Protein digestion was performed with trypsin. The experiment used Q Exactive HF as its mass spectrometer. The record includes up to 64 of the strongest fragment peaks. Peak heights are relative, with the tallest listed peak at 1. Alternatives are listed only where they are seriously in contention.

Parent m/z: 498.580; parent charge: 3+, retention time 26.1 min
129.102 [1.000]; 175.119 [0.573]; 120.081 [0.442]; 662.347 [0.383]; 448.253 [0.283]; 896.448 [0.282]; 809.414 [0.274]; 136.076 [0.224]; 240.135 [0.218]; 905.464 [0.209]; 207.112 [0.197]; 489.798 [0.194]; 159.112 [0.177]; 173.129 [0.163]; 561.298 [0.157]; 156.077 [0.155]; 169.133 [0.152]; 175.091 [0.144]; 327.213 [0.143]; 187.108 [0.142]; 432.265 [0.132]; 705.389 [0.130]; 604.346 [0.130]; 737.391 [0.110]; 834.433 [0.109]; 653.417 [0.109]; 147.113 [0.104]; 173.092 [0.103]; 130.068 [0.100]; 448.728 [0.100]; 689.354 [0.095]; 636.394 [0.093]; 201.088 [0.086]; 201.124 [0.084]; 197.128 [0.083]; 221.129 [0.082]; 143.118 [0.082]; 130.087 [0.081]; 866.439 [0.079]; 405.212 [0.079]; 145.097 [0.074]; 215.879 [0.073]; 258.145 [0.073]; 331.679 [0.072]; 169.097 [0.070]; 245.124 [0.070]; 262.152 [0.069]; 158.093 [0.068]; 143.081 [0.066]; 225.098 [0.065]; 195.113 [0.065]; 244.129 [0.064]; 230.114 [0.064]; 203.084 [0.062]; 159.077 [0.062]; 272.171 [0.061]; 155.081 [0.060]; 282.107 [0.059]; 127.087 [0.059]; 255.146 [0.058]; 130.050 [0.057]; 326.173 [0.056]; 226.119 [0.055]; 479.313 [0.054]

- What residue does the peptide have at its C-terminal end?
  Arginine [R].

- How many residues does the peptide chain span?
  It has 14 residues.

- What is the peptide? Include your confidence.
  1. MAEEKAETGVSVSR, firm, 99%

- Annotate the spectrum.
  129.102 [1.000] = n/a; 175.119 [0.573] = y(1); 120.081 [0.442] = n/a; 662.347 [0.383] = n/a; 448.253 [0.283] = y(4); 896.448 [0.282] = n/a; 809.414 [0.274] = n/a; 136.076 [0.224] = n/a; 240.135 [0.218] = int TGV-18; 905.464 [0.209] = y(9); 207.112 [0.197] = n/a; 489.798 [0.194] = n/a; 159.112 [0.177] = n/a; 173.129 [0.163] = n/a; 561.298 [0.157] = n/a; 156.077 [0.155] = n/a; 169.133 [0.152] = n/a; 175.091 [0.144] = a(2); 327.213 [0.143] = n/a; 187.108 [0.142] = n/a; 432.265 [0.132] = n/a; 705.389 [0.130] = y(7); 604.346 [0.130] = y(6); 737.391 [0.110] = n/a; 834.433 [0.109] = y(8); 653.417 [0.109] = n/a; 147.113 [0.104] = n/a; 173.092 [0.103] = n/a; 130.068 [0.100] = n/a; 448.728 [0.100] = n/a; 689.354 [0.095] = n/a; 636.394 [0.093] = n/a; 201.088 [0.086] = n/a; 201.124 [0.084] = n/a; 197.128 [0.083] = n/a; 221.129 [0.082] = n/a; 143.118 [0.082] = n/a; 130.087 [0.081] = n/a; 866.439 [0.079] = n/a; 405.212 [0.079] = n/a; 145.097 [0.074] = n/a; 215.879 [0.073] = n/a; 258.145 [0.073] = int TGV; 331.679 [0.072] = n/a; 169.097 [0.070] = n/a; 245.124 [0.070] = y(2)-17; 262.152 [0.069] = y(2); 158.093 [0.068] = y(1)-17; 143.081 [0.066] = n/a; 225.098 [0.065] = n/a; 195.113 [0.065] = n/a; 244.129 [0.064] = int GVS; 230.114 [0.064] = n/a; 203.084 [0.062] = b(2); 159.077 [0.062] = n/a; 272.171 [0.061] = n/a; 155.081 [0.060] = n/a; 282.107 [0.059] = n/a; 127.087 [0.059] = n/a; 255.146 [0.058] = n/a; 130.050 [0.057] = n/a; 326.173 [0.056] = n/a; 226.119 [0.055] = int GVS-18; 479.313 [0.054] = n/a

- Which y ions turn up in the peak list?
  y1, y2, y4, y6, y7, y8 and y9.

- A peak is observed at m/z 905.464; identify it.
  The signal at m/z 905.464 corresponds to y(9), namely the last 9 residues (AETGVSVSR), charge 1+.

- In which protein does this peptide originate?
  RanBD1 domain-containing protein (IFM60648_08328, A0ABQ1AUH4, Aspergillus lentulus), residues 716 to 729; it is shared, with other genes numbering 2.

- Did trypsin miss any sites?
  Missed after K5; count 1.